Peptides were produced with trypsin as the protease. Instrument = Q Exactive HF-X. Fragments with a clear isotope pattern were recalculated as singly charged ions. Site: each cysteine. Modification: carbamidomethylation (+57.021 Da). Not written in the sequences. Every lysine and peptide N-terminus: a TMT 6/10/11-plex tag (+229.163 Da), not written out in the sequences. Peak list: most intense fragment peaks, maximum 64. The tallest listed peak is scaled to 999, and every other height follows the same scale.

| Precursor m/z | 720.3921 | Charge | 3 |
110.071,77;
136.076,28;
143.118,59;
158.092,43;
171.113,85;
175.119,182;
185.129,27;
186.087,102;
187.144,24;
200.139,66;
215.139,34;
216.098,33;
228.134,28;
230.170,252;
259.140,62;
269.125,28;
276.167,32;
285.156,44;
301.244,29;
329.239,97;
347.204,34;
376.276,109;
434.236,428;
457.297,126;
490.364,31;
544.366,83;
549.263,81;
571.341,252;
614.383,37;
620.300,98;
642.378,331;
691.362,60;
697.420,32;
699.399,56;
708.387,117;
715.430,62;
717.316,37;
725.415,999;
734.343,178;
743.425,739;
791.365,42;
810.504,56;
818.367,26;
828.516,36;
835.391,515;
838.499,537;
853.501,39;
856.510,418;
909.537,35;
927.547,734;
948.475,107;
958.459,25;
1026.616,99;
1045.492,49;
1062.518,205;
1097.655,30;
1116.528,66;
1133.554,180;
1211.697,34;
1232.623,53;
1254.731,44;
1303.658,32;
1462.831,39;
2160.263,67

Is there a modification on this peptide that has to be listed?
No, none.

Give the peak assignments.
int(AV-CO) 143.118, y1-NH3 158.092, int(AV) 171.113, y1 175.119, int(LA) 185.129, int(NA) 186.087, int(TL-CO) 187.144, int(NI-CO) 200.139, int(TL) 215.139, int(TN) 216.098, int(NI) 228.134, intact tag 230.170, y2-NH3 259.140, y2 276.167, int(VAN) 285.156, a1 301.244, b1 329.239, y3 347.204, y4 434.236, b2 457.297, y5 549.263, b3 571.341, a4 614.383, y6 620.300, b4 642.378, a5 715.430, y7-NH3 717.316, b5-H2O 725.415, y7 734.343, b5 743.425, y8-NH3 818.367, a6 828.516, y8 835.391, b6-H2O 838.499, b6 856.510, b7-H2O 909.537, b7 927.547, y9 948.475, b8 1026.616, y10-NH3 1045.492, y10 1062.518, b9 1097.655, y11-NH3 1116.528, y11 1133.554, b10 1211.697, y12 1232.623, y13 1303.658

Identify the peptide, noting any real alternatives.
VQNATLAVANITNADSATR (99%)

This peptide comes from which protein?
Stomatin (STOM, P27105), residues 126 to 144.

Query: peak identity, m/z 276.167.
Assignment for m/z 276.167: y2, i.e. the last 2 residues (TR), charge 1+.

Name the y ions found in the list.
y1, y2, y3, y4, y5, y6, y7, y8, y9, y10, y11, y12 and y13.